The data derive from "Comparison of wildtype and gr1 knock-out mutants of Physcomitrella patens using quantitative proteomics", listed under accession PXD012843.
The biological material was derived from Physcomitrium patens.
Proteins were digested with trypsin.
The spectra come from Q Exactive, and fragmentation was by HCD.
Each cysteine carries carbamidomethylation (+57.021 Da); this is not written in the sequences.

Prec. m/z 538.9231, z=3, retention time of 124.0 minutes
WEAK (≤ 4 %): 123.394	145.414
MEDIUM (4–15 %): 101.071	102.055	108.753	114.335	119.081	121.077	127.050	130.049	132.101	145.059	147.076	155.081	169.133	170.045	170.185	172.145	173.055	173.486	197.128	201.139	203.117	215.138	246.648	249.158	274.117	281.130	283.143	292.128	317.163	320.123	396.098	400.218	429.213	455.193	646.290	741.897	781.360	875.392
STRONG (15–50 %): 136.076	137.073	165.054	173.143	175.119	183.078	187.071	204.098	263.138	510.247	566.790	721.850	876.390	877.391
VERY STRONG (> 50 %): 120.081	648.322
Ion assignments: 175.12: y(1)+, 510.25: y(8)++, 566.79: y(9)++, 648.32: y(10)++, 721.85: y(11)++, 173.06: b(2)+, 320.12: b(3)+, 145.06: a(2)+, 292.13: a(3)+, 102.06: imm E, 120.08: imm F, 136.08: imm Y
Peptide matches:
* GDFYIPRDEAFER, very likely
Modified residues: none; Elemental formula: C73H103N19O23; Calculated monoisotopic mass: 1613.7474 Da; Precursor mass error: +0.0 ppm; Bond coverage: 5 of 12; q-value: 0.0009; Residues the ladder does not order: G1-D2, P6-E12